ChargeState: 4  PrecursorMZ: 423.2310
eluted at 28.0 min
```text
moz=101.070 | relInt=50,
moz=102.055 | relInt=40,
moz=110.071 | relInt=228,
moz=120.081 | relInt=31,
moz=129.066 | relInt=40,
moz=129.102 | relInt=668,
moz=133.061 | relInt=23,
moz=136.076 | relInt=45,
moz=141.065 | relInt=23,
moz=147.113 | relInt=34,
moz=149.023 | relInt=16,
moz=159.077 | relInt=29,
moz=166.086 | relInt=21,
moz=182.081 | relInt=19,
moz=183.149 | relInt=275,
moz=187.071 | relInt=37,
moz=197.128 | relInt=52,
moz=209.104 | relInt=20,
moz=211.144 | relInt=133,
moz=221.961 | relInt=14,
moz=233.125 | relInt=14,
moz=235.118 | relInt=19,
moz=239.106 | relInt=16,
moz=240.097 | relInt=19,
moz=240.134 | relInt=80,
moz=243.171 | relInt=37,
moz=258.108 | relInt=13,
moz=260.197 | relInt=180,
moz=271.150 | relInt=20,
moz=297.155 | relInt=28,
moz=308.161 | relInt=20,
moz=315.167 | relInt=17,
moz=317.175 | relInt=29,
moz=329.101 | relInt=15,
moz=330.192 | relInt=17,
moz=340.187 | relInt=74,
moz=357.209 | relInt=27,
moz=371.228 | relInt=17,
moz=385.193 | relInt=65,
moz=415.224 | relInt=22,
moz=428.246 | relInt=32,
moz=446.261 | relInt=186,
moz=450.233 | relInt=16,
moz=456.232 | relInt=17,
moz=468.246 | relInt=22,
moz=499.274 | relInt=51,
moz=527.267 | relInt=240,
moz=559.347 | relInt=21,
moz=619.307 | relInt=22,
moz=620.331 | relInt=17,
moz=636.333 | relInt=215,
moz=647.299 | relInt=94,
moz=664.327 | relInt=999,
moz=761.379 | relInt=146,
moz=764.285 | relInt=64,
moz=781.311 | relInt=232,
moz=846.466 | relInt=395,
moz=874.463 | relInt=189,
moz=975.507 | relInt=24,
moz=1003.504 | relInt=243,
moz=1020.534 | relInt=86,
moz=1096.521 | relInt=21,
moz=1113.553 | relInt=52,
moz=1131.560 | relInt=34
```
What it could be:
* RNNAAHPIEQIGEKL: secure, 99%
Calculated mass: 1688.8958 Da
Explained intensity: 72%
Cleavages seen: 11 of 14
Protein's organism: Pseudomonas aeruginosa
Precursor neutral mass: 1688.895 Da
Matched peaks: 260.197 y2, 446.261 y4, 559.347 y5, 271.150 b2, 385.193 b3, 456.232 b4, 527.267 b5, 664.327 b6, 761.379 b7, 874.463 b8, 1003.504 b9, 1131.560 b10, 243.171 y2-NH3, 371.228 y3-H2O, 428.246 y4-H2O, 647.299 b6-NH3, 1113.553 b10-H2O, 499.274 a5, 636.333 a6, 846.466 a8, 975.507 a9, 159.077 int. GE-CO, 183.149 int. PI-CO, 187.071 int. GE, 209.104 int. AH, 211.144 int. PI, 235.118 int. HP, 240.097 int. EQ-H2O, 258.108 int. EQ, 297.155 int. GEK-H2O, 315.167 int. GEK, 340.187 int. PIE, 468.246 int. PIEQ, 101.070 imm(Q), 102.055 imm(E), 110.071 imm(H)

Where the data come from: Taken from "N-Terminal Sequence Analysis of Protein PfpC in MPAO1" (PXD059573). Origin (species): Pseudomonas aeruginosa PAO1. Experimental condition: strain: MPAO1; extract: in-gel protease digest. The peptides come from proteins digested with chymotrypsin. For these measurements the instrument was Q Exactive HF.